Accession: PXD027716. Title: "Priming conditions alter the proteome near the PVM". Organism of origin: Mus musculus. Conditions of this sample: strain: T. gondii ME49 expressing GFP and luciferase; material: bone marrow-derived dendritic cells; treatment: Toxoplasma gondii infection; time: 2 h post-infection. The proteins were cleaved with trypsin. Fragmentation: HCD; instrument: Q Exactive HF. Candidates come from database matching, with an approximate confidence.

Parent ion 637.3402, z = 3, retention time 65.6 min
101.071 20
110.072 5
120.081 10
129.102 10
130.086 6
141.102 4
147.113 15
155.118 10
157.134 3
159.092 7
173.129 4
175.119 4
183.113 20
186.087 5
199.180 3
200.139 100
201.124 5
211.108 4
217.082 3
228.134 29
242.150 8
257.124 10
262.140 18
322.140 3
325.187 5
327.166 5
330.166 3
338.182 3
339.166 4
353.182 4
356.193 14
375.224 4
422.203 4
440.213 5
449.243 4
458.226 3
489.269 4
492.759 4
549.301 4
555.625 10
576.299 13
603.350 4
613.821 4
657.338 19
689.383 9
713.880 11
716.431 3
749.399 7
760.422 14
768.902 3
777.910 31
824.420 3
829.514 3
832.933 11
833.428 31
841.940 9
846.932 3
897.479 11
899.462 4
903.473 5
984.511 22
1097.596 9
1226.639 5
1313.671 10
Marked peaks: 147.113 (y1+); 262.140 (y2+); 375.224 (y3+); 489.269 (y4+); 576.299 (y5+); 689.383 (y6+); 760.422 (y7+); 897.479 (y8+); 449.243 (y8++); 984.511 (y9+); 492.759 (y9++); 1097.596 (y10+); 549.301 (y10++); 1226.639 (y11+); 613.821 (y11++); 1313.671 (y12+); 657.338 (y12++); 713.880 (y13++); 749.399 (y14++); 777.910 (y15++); 841.940 (y16++); 228.134 (b2+); 356.193 (b3+); 129.102 (y1-H2O+); 130.086 (y1-NH3+); 768.902 (y15-H2O++); 832.933 (y16-H2O++); 833.428 (y16-NH3++); 211.108 (b2-NH3+); 338.182 (b3-H2O+); 339.166 (b3-NH3+); 200.139 (a2+); 173.129 (int(LS-CO)); 183.113 (int(LS-H2O)); 186.087 (int(QG)); 201.124 (int(LS)); 217.082 (int(SE)); 242.150 (int(LQ)); 257.124 (int(QGA)); 330.166 (int(LSE)); 101.071 (Q immonium); 110.072 (H immonium)
Proposed peptide: NLQGALSEISHALSNIDK
ID confidence: confident, 99%
Alternative assignments: nothing close
Precursor error: +4.3 ppm | Intensity explained: 83%